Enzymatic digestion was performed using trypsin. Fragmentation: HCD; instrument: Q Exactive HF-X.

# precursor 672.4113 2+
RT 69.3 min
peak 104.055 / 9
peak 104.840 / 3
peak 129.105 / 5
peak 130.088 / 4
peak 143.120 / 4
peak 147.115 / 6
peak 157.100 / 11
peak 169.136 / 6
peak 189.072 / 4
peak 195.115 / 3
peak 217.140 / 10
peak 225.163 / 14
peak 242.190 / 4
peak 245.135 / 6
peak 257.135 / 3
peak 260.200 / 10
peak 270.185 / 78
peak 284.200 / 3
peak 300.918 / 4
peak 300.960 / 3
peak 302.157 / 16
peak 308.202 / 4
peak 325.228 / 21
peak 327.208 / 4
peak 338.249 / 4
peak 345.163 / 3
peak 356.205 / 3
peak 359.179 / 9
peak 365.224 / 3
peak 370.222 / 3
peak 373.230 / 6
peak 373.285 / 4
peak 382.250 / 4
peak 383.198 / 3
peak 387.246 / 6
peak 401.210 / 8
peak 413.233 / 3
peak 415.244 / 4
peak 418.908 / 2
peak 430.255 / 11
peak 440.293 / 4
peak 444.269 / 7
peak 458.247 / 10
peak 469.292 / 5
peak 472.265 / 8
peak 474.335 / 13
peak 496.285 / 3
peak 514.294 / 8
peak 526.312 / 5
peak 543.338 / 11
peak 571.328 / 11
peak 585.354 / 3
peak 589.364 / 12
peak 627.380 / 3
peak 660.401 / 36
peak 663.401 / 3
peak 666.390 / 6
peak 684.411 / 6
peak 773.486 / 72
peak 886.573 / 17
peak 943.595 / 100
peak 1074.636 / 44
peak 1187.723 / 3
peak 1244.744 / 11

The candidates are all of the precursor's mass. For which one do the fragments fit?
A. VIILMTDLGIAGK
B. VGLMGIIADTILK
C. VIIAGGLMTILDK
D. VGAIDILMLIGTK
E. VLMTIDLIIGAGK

Option B. b and y ion matches: 2 for A, 16 for B, 3 for C, 4 for D and 2 for E.

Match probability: 99%
Peak identities: y1 at 147.12, y2 at 260.20, y3 at 373.29, y4 at 474.34, y5 at 589.36, y6 at 660.40, y7 at 773.49, y7^2 at 387.25, y8 at 886.57, y9 at 943.60, y10 at 1074.64, y11 at 1187.72, y12 at 1244.74, b2 at 157.10, b3 at 270.19, b5 at 458.25, y1-17 at 130.09, y11-18^2 at 585.35, a2 at 129.11, a3 at 242.19, a5 at 430.26, precursor-18^2 at 663.40, int. MG at 189.07, int. LM-28 at 217.14, int. LM at 245.14, int. GII at 284.20, int. GLM at 302.16, int. GLMG at 359.18, int. IADT at 401.21, int. LMGI at 415.24, M immonium at 104.06